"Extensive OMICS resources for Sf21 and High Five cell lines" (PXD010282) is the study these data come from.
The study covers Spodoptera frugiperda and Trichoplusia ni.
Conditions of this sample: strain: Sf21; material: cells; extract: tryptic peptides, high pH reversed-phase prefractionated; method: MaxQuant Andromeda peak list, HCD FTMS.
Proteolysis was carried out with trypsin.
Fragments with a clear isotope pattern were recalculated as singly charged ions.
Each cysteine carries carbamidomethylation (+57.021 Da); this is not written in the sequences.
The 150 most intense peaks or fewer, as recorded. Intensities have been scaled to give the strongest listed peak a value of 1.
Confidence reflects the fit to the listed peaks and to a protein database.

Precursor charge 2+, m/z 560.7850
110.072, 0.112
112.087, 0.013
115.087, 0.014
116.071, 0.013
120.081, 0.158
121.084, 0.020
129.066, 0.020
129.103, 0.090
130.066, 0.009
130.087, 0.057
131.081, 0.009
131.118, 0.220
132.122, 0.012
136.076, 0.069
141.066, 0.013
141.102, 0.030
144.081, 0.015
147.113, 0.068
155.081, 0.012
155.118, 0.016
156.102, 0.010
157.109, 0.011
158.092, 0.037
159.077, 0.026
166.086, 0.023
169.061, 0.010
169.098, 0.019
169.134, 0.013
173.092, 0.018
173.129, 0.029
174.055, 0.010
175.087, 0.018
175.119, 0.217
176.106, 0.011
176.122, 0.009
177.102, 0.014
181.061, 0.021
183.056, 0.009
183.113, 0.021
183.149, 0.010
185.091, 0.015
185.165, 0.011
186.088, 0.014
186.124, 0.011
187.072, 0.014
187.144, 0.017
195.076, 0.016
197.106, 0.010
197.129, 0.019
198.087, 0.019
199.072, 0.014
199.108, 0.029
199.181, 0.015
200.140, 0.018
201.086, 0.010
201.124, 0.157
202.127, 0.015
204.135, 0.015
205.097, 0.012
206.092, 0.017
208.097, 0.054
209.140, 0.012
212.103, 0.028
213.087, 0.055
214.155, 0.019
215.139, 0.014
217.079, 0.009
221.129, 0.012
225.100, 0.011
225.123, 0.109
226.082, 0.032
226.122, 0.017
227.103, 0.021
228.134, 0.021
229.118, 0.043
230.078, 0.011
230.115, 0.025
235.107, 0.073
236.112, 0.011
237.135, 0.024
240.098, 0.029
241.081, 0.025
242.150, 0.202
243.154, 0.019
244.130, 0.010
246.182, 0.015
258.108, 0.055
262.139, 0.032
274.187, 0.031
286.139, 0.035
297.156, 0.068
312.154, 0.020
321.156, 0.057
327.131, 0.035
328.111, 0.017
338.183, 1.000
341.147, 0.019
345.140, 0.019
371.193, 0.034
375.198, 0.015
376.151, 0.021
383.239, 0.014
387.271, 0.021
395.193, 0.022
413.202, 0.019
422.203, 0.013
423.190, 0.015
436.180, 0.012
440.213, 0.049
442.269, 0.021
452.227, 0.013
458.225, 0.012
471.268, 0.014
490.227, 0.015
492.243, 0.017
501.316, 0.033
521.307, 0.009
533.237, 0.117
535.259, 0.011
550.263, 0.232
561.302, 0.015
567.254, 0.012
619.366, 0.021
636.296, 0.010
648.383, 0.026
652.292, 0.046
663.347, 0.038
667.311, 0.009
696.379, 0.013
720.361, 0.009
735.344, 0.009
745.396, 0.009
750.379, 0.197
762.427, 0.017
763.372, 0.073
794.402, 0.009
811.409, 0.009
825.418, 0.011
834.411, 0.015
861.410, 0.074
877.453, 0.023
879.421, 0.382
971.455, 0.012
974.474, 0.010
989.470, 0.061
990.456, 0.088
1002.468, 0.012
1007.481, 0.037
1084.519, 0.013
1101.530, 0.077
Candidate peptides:
1) IQESIPDYR, probability 99%
Modifications: none
Molecular formula: C49H77N13O17
Calculated monoisotopic mass: 1119.5560 Da
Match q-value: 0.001
Termini: one end was not made by the enzyme
Peak labels:
175.119: y1
338.183: y2
550.263: y4
663.347: y5
750.379: y6
879.421: y7
440.213: y7^2+
1007.481: y8
242.150: b2
371.193: b3
458.225: b4
157.109: y1-H2O
158.092: y1-NH3
321.156: y2-NH3
436.180: y3-NH3
533.237: y4-NH3
861.410: y7-H2O
989.470: y8-H2O
990.456: y8-NH3
225.123: b2-NH3
214.155: a2
173.129: internal SI-CO
183.113: internal SI-H2O
185.091: internal PD-CO
201.124: internal SI
213.087: internal PD
230.115: internal QE-CO
240.098: internal QE-H2O
258.108: internal QE
327.131: internal QES-H2O
345.140: internal QES
376.151: internal PDY
413.202: internal SIPD
112.087: imm. R-NH3
136.076: imm. Y
176.122: y1 13C
202.127: internal SI 13C
243.154: b2 13C